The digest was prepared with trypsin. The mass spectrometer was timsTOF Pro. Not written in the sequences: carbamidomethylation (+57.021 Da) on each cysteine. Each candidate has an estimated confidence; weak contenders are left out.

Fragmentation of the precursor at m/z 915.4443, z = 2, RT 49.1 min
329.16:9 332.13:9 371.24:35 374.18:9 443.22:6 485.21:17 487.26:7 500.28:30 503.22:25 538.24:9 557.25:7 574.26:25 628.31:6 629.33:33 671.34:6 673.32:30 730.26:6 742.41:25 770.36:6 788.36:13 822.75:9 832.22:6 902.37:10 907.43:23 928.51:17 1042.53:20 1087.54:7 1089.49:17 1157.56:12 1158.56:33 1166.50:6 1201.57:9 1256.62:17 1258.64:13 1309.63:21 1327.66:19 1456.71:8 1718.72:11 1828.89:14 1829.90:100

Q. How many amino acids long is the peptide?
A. Residue count: 15.

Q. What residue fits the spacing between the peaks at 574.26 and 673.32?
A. The residue matching the gap of 99.06 is valine (V), residue mass 99.07.

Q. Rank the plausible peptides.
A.
- ELMEAVDNWIEEPVR (0.99)

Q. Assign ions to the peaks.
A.
mz,ion
332.13,internal MEA
371.24,y3
374.18,b3
485.21,b4-H2O
500.28,y4
503.22,b4
574.26,b5
629.33,y5
673.32,b6
742.41,y6
788.36,b7
928.51,y7
1042.53,y8
1157.56,y9
1201.57,b10
1256.62,y10
1327.66,y11
1456.71,y12

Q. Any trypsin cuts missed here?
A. No, none.

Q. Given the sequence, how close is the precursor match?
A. Theoretical m/z = 915.4406, thus error = +4.1 ppm.

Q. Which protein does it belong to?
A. Elongation factor Tu (tuf, A5FIJ9), residues 191 to 205.

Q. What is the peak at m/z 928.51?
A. At m/z 928.51: y7, corresponding to the last 7 residues (WIEEPVR), charge 1+.